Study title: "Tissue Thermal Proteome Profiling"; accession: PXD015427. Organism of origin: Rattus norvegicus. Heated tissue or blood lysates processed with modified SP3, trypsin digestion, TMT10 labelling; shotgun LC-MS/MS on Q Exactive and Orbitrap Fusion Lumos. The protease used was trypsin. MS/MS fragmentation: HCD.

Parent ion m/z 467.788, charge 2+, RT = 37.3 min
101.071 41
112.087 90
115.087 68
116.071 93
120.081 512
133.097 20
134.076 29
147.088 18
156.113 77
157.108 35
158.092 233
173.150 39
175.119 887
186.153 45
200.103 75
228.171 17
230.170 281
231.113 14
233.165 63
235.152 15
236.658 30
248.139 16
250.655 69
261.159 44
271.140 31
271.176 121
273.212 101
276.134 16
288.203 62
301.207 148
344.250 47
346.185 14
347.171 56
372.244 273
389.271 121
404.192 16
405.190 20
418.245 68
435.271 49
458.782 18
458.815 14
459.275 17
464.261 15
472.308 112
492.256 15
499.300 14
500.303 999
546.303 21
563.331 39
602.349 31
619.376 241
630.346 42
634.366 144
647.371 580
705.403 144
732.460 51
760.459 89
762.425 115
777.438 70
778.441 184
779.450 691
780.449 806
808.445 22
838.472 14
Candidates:
1) [TMT6plex]-AAGAFLR [likely, 65%]
Observed mass: 933.561 Da
Interpreted peaks:
112.087 immonium R-NH3
120.081 immonium F
157.108 y1-H2O
158.092 y1-NH3
175.119 y1
200.103 int AGA
230.170 whole tag
233.165 int FL-CO
261.159 int FL
271.176 y2-NH3
273.212 a1
276.134 int GAF
288.203 y2
301.207 b1
344.250 a2
347.171 int AGAF
372.244 b2
418.245 y3-NH3
435.271 y3
458.782 parent-H2O^2
459.275 parent-NH3^2
472.308 a4
500.303 b4
546.303 y5-NH3
563.331 y5
619.376 a5
634.366 y6
647.371 b5
732.460 a6
760.459 b6